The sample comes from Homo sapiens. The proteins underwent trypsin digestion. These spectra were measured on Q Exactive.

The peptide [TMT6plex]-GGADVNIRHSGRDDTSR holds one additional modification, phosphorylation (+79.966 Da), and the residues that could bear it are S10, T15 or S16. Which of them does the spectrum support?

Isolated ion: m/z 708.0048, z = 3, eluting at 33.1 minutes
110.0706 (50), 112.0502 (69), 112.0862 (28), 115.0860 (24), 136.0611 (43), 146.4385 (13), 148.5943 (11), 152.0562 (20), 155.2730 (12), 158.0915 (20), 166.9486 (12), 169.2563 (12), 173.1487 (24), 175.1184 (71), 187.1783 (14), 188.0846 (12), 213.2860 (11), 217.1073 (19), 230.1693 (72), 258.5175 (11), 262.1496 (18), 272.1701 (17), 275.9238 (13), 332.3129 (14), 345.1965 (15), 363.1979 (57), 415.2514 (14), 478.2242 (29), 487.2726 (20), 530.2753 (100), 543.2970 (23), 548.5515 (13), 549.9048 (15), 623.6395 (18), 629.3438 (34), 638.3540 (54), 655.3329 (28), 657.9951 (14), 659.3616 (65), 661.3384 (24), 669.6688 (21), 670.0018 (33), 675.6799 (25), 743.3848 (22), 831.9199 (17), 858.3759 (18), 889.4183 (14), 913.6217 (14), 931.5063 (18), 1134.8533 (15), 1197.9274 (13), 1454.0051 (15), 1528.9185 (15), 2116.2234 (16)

The modification lies on S10, hence [TMT6plex]-GGADVNIRHS[Phospho]GRDDTSR. What is seen for y3 at 363.1979 and y4 at 478.2242 fits S10 and does not fit T15. Placement on S10 fits y2 at 262.1496, y3 at 363.1979 and y4 at 478.2242; placement on S16 does not.

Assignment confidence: confident
Annotated peaks: 175.1184 y1, 262.1496 y2, 363.1979 y3, 478.2242 y4, 415.2514 b3, 530.2753 b4, 629.3438 b5, 743.3848 b6, 158.0915 y1-17, 110.0706 Imm-H, 112.0862 Imm-R-17, 230.1693 whole tag